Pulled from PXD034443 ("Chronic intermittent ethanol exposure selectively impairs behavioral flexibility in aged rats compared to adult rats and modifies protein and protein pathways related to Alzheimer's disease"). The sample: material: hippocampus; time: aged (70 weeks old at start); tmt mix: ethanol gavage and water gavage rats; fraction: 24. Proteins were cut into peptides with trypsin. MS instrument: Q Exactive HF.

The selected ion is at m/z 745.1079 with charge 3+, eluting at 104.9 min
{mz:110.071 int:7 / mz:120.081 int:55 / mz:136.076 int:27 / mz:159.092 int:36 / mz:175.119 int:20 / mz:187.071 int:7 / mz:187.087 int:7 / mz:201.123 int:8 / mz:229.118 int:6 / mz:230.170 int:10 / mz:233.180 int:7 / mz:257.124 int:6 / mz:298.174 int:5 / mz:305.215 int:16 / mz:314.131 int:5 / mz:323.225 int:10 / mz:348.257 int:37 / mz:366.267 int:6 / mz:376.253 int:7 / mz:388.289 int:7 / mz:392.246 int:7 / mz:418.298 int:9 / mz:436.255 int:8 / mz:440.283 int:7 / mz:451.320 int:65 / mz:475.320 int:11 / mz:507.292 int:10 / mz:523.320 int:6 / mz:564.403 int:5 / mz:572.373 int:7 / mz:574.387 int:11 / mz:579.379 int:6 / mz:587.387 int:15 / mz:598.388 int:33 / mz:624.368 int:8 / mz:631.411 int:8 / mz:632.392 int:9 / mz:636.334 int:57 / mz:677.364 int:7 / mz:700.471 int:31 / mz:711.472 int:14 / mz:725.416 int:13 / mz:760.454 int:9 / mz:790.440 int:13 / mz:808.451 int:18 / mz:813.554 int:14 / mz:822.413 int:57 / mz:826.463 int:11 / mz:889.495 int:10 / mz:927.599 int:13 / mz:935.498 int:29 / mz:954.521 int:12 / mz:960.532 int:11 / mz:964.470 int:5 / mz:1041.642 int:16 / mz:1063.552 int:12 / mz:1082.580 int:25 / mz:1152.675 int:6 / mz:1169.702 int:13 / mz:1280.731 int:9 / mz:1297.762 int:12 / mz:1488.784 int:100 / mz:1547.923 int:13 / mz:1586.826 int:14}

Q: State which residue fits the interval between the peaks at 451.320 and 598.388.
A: Measured gap 147.068 versus residue mass 147.068: a match to phenylalanine (F).

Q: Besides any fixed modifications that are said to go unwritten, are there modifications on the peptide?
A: Yes, list a TMTpro tag on the N-terminus and a TMTpro tag on K14.

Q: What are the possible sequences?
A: (+304.21)-AFTTTQQVLDLLFK(+304.21) [99%]

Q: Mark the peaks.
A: 120.08: imm F | 305.22: whole tag | 348.26: a_1 | 376.25: b_1 | 451.32: y_1 | 523.32: b_2 | 598.39: y_2 | 624.37: b_3 | 711.47: y_3 | 725.42: b_4 | 808.45: b_5-H2O | 826.46: b_5 | 954.52: b_6 | 1082.58: b_7

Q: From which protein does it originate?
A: Ral guanine nucleotide dissociation stimulator (Ralgds, Q03386), residues 149 to 162.

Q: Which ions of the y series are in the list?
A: y1, y2 and y3.

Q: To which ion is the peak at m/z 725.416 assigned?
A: m/z 725.416 is due to b_4, that is, the first 4 residues (AFTT), charge 1+.